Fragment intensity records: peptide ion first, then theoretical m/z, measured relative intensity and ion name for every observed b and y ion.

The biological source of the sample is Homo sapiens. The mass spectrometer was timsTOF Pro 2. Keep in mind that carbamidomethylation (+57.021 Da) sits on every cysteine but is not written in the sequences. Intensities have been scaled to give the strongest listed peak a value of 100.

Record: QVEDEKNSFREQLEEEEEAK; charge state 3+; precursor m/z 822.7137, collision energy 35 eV
347.193 100 (y3)
357.177 73 (b3)
476.235 60 (y4)
863.363 17 (y7)
869.400 61 (y14^2)
930.416 14 (b8)
933.447 71 (y15^2)
997.969 66 (y16^2)
1055.482 73 (y17^2)
1120.004 56 (y18^2)
1124.996 63 (b18^2)

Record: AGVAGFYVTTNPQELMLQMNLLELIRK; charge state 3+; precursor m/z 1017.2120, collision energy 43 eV
356.193 100 (b5)
503.261 90 (b6)
529.382 58 (y4)
658.425 67 (y5)
666.325 58 (b7)
765.393 74 (b8)
771.509 88 (y6)
866.441 78 (b9)
967.488 21 (b10)
985.052 48 (y16^2)
1042.074 53 (y17^2)
1081.531 60 (b11)
1092.598 70 (y18^2)
1143.121 59 (y19^2)
1192.656 79 (y20^2)
1274.187 32 (y21^2)
1411.751 66 (y24^2)

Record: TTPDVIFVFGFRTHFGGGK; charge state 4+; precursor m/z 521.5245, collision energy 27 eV
261.156 18 (y3)
465.246 40 (y5)
532.275 33 (y10^2)
602.305 25 (y6)
605.809 42 (y11^2)
627.335 15 (b6)
655.344 62 (y12^2)
703.352 16 (y7)
728.878 100 (y13^2)
785.420 27 (y14^2)
834.954 19 (y15^2)
892.468 24 (y16^2)
1006.522 13 (y9)
1210.612 26 (y11)

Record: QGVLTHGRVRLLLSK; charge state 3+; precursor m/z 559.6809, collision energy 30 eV
234.145 15 (y2)
285.156 6 (b3)
398.240 3 (b4)
460.313 3 (y4)
499.287 10 (b5)
521.348 22 (y9^2)
589.878 29 (y10^2)
636.346 1 (b6)
640.401 36 (y11^2)
665.907 17 (b12^2)
693.368 11 (b7)
696.944 72 (y12^2)
722.449 26 (b13^2)
729.498 7 (y6)
746.478 53 (y13^2)
765.965 36 (b14^2)
774.988 100 (y14^2)
828.567 12 (y7)

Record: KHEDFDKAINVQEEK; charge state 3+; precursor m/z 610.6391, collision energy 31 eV
276.155 29 (y2)
430.230 70 (y7^2)
450.714 11 (b7^2)
486.233 73 (b8^2)
529.796 56 (y9^2)
542.775 33 (b9^2)
632.325 47 (y5)
649.330 42 (b11^2)
660.843 56 (y11^2)
718.357 100 (y12^2)
746.368 49 (y6)
772.326 27 (b6)
777.881 44 (b13^2)
782.878 32 (y13^2)
842.402 35 (b14^2)
851.408 18 (y14^2)
859.452 25 (y7)
900.421 43 (b7)
930.489 30 (y8)
971.458 63 (b8)
1084.542 14 (b9)

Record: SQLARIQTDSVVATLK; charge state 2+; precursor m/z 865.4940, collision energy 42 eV
329.182 69 (b3)
361.245 100 (y3)
432.282 74 (y4)
556.320 61 (b5)
669.404 60 (b6)
717.451 60 (y7)
797.463 47 (b7)
832.477 36 (y8)
898.510 18 (b8)
1013.537 45 (b9)
1369.743 30 (b13)

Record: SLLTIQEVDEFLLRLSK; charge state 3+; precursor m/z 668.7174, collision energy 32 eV
201.123 45 (b2)
234.145 42 (y2)
314.207 79 (b3)
347.229 22 (y3)
415.255 63 (b4)
503.308 28 (y8^2)
503.330 27 (y4)
560.822 31 (y9^2)
610.356 30 (y10^2)
616.414 22 (y5)
656.398 38 (b6)
674.877 45 (y11^2)
729.498 21 (y6)
738.906 35 (y12^2)
795.448 86 (y13^2)
829.462 32 (b14^2)
845.972 100 (y14^2)
876.567 6 (y7)
902.514 70 (y15^2)
1005.609 3 (y8)
1120.636 26 (y9)
1219.704 23 (y10)
1348.747 19 (y11)
1476.806 18 (y12)

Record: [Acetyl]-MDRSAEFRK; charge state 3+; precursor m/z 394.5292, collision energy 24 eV
303.214 55 (y2)
445.186 45 (b3)
450.282 80 (y3)
504.765 100 (y8^2)
579.325 54 (y4)
603.255 53 (b5)
732.298 62 (b6)
737.394 40 (y6)

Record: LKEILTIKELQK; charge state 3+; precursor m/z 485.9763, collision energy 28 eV
388.255 41 (y3)
484.313 34 (b4)
517.298 23 (y4)
534.837 63 (b9^2)
607.871 100 (y10^2)
645.393 22 (y5)
671.919 32 (y11^2)
698.445 36 (b6)
758.477 39 (y6)
859.525 33 (y7)
1181.750 36 (b10)

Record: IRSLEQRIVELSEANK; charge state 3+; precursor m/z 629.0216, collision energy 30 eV
442.259 76 (b7^2)
548.267 26 (y5)
599.351 36 (b5)
612.857 43 (b10^2)
643.857 69 (y11^2)
661.352 65 (y6)
764.920 75 (y13^2)
777.436 64 (b13^2)
790.394 51 (y7)
808.436 100 (y14^2)
812.954 65 (b14^2)
869.976 94 (b15^2)
1002.547 28 (y9)